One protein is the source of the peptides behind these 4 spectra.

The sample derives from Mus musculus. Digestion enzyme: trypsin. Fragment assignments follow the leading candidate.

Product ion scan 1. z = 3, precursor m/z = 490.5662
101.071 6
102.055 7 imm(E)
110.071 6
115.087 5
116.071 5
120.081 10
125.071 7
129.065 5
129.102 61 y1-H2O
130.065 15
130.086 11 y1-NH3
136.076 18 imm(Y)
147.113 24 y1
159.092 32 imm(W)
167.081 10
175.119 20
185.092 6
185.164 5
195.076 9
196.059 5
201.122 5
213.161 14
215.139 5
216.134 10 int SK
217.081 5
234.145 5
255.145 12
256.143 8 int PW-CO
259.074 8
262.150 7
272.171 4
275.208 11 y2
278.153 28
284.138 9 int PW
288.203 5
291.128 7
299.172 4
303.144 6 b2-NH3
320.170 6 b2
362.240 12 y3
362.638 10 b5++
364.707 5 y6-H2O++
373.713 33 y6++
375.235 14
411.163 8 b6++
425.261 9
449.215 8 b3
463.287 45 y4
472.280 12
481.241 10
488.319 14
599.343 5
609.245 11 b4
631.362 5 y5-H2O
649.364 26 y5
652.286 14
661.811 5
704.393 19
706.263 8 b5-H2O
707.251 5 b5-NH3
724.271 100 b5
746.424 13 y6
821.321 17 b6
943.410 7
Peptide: YREC[+57.0215]DPWTSKK
Chance of being right: 99%

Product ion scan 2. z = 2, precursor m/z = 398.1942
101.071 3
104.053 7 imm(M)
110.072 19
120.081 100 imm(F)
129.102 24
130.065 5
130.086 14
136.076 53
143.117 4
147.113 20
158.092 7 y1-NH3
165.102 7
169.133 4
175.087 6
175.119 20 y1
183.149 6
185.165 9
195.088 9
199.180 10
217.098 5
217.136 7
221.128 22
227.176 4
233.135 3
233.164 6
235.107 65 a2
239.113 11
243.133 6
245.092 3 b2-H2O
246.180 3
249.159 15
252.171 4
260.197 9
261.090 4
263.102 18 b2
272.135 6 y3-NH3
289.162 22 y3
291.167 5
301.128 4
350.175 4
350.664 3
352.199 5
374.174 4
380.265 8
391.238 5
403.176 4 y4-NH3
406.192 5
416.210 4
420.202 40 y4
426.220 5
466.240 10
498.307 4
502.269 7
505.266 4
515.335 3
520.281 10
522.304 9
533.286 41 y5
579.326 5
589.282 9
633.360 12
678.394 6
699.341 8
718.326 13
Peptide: DFLMGGR
Chance of being right: 95%

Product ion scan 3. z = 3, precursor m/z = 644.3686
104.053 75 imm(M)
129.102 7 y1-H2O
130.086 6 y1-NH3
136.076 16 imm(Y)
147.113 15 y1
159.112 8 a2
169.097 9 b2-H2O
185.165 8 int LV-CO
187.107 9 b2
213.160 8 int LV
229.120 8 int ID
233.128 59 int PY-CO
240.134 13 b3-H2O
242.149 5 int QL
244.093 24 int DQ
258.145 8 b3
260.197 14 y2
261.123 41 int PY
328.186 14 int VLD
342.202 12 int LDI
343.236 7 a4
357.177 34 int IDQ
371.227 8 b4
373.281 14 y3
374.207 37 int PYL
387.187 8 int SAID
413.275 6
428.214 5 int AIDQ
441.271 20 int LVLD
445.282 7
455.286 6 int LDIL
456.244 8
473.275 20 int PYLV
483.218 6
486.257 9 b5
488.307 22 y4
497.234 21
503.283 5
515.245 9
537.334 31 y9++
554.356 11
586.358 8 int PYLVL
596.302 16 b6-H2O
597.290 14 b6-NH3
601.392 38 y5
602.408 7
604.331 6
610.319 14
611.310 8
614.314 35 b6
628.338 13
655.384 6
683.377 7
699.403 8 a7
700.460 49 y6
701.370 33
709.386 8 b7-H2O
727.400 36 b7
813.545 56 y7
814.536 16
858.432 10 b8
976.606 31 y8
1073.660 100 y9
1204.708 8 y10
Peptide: VSAIDQLMPYLVLDILK
Chance of being right: 99%

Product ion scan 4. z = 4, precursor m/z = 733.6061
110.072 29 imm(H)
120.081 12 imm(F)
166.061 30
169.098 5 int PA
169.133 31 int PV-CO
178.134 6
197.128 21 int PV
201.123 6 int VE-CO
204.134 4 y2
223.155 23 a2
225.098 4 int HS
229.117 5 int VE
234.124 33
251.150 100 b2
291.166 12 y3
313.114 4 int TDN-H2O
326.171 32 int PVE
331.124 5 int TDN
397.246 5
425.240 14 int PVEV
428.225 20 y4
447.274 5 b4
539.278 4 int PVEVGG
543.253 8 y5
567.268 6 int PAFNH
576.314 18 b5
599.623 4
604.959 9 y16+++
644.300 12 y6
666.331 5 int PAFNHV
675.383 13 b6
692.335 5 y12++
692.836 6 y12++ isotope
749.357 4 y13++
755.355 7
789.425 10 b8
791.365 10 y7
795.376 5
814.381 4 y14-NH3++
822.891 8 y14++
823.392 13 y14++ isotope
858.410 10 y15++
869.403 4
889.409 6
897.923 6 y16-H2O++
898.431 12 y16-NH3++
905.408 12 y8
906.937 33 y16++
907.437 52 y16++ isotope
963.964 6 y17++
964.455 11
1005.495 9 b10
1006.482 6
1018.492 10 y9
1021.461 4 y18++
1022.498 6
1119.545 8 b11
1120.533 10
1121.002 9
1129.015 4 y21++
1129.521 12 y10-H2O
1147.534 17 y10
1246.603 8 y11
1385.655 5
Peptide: LHPVEVGGTDNPAFNHVELNFTDHSGK
Chance of being right: 99%

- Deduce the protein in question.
  Sodium-coupled monocarboxylate transporter 1 (Slc5a8, Q8BYF6).

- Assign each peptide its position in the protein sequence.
  DFLMGGR (44-50), YRECDPWTSKK (305-315), VSAIDQLMPYLVLDILK (316-332), LHPVEVGGTDNPAFNHVELNFTDHSGK (579-605).

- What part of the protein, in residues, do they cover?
  The protein has 611 residues and they cover 62 of them (10%).